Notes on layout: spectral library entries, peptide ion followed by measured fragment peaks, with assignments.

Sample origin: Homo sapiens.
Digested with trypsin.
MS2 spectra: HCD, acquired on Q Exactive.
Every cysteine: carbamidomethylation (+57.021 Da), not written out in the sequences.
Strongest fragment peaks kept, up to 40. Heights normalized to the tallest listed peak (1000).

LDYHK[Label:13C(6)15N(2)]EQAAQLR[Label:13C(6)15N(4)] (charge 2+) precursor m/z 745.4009
101.071/145 "immonium Q"
110.071/1000 "immonium H"
129.066/64
136.075/356 "immonium Y"
137.116/165
143.118/93
171.112/79
175.119/70
178.133/68
185.127/192 "y1"
228.133/115
246.155/152
273.134/172 "internal YH-CO"
274.174/142 "internal HK[Label:13C(6)15N(2)]"
284.103/69
301.128/358 "internal YH"
437.239/77 "internal YHK[Label:13C(6)15N(2)]"
481.281/121 "y8++"
497.306/102 "y4"
501.244/244 "a4"
529.240/146 "b4"
549.309/93
549.809/508 "y9++"
560.276/347
568.344/152 "y5"
631.340/329 "y10++"
635.649/57
659.344/166
665.353/108 "b5"
688.858/89 "y11++"
696.400/307 "y6"
706.648/61
736.394/81 "precursor-H2O++"
806.428/122
825.442/783 "y7"
917.457/62
960.550/103
961.551/775 "y8"
1063.527/70
1098.606/109 "y9"
Assignment confidence: 99%

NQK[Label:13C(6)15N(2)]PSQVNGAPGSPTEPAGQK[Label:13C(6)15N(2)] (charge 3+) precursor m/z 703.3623
101.071/110 "immonium Q"
127.086/74 "internal PG-CO"
129.102/108
132.077/234
137.116/283 "y1-H2O"
155.081/419 "internal PG"
155.127/90 "y1"
172.072/116 "internal NG"
214.118/135 "internal VN"
216.097/73 "internal SQ"
224.102/79 "internal PGS-H2O"
226.082/177 "b2-NH3"
242.113/425 "internal PGS"
243.108/378 "b2"
271.139/89 "internal VNG"
313.150/178 "internal PSQ"
328.149/84 "internal PTE"
340.205/125 "y3"
345.163/84
354.176/116 "internal PAGQ"
412.218/99 "internal PSQV"
418.223/156 "y8++"
452.734/251 "b8++"
481.250/146 "b9++"
490.291/79
508.297/1000 "y5"
526.261/70 "internal PSQVN"
538.775/404 "y11++"
569.250/91
583.278/70 "internal PSQVNG"
637.344/87 "y6"
691.357/147 "b6"
738.385/139 "y7"
790.427/195 "b7"
835.438/583 "y8"
922.470/185 "y9"
979.491/274 "y10"
1015.510/81 "b10-NH3"
1032.535/136 "b10"
1076.544/737 "y11"
Assignment confidence: 99%

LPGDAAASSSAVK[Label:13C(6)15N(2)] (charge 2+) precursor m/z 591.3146
101.071/139
102.055/145
110.071/302
120.081/385
127.086/174 "internal PG-CO"
129.102/381
136.075/240
137.103/323
137.116/879 "y1-H2O"
143.117/137
147.112/122
155.081/338 "internal PG"
155.127/500 "y1"
175.118/178
183.112/138
183.149/407 "a2"
200.138/199
211.143/170 "b2"
228.133/368
254.194/198 "y2"
270.107/911 "internal PGD"
313.149/176
338.180/172
341.144/434 "internal PGDA"
384.187/133
412.180/225 "internal PGDAA"
412.262/120 "y4"
499.294/143 "y5"
525.766/122 "y12-H2O++"
534.772/1000 "y12++"
586.327/321 "y6"
595.281/129
657.363/476 "y7"
728.400/438 "y8"
735.339/280
799.441/292 "y9"
848.420/184
914.463/270 "y10"
971.485/856 "y11"
1068.535/216 "y12"
Assignment confidence: 99%

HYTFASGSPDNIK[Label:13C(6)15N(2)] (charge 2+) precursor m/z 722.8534
102.055/68
110.072/1000 "immonium H"
120.081/285 "immonium F"
129.102/271
136.076/298 "immonium Y"
137.104/229
137.117/376 "y1-H2O"
138.066/76
147.113/141
155.127/180 "y1"
157.097/279 "internal SP-CO"
175.119/60
185.092/246 "internal SP"
213.088/136 "internal PD"
228.114/64
234.124/407
262.119/75
273.135/668 "a2"
283.142/51
301.129/769 "b2"
327.131/150 "internal PDN"
340.142/148
382.255/50 "y3"
402.179/64 "b3"
577.308/72 "y5-NH3"
594.335/264 "y5"
630.815/236
688.793/67
738.382/51 "y7"
765.350/56
824.393/55
825.410/173 "y8"
851.373/64 "b8"
896.461/68 "y9"
931.451/59
1063.435/61 "b10"
1126.543/57 "y11-H2O"
1144.549/167
1163.575/144
1260.607/287
Assignment confidence: 99%